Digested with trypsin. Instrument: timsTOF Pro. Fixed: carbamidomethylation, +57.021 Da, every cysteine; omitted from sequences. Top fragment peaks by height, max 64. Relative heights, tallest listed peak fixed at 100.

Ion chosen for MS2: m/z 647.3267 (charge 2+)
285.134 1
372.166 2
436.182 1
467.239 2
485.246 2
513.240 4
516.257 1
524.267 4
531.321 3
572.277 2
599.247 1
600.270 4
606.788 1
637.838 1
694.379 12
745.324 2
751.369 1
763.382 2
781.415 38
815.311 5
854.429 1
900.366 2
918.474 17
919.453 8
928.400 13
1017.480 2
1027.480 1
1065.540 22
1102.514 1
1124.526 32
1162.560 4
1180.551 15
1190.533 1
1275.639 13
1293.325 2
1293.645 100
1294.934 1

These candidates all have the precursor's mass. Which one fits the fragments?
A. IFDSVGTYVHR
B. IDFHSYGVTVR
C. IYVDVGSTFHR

B, which is IDFHSYGVTVR.

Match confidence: very high, 99%
Assignments:
372.166  internal FHS
485.246  a4
513.240  b4
524.267  y9-H2O^2+
531.321  y5
572.277  a5
600.270  b5
694.379  y6
745.324  b6-H2O
781.415  y7
918.474  y8
1065.540  y9
1162.560  y10-H2O
1180.551  y10
1293.645  precursor